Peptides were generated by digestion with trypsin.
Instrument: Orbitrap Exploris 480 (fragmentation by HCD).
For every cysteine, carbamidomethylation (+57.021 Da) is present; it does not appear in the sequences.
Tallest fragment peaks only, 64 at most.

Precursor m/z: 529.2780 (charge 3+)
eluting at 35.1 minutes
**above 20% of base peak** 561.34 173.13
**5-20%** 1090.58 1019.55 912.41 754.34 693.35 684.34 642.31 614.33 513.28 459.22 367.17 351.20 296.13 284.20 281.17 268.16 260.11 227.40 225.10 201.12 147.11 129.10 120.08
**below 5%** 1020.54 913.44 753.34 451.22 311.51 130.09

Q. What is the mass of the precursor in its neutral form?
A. The m/z less the proton mass (1.00728), all multiplied by 3, is 1584.812 Da.

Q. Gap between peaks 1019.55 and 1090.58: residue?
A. Between the peaks lies a gap of 71.03, matching alanine (A), for which the residue mass is 71.04.

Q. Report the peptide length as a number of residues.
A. 15 residues long.

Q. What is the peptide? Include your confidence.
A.
1. SIASHATDELPLGFK	0.99

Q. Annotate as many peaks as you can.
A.
* 147.11 = y1
* 351.20 = y3
* 561.34 = y5
* 281.17 = y5++
* 1019.55 = y9
* 1090.58 = y10
* 614.33 = y11++
* 693.35 = y13++
* 201.12 = b2
* 912.41 = b9
* 129.10 = y1-H2O
* 130.09 = y1-NH3
* 173.13 = a2
* 225.10 = SH internal
* 268.16 = PLG internal
* 296.13 = ASH internal
* 367.17 = ASHA internal
* 120.08 = F immonium

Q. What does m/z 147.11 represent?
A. The peak at m/z 147.11 belongs to y1, i.e. the last residue (K), charge 1+.

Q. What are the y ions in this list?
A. y1, y3, y5, y9, y10, y11 and y13.

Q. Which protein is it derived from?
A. Probable multidrug ABC transporter ATP-binding protein YbhF (ybhF, P0A9U1, Escherichia coli), residues 452 to 466.

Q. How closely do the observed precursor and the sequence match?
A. Calculation gives m/z 529.2789, hence an error of -1.6 ppm.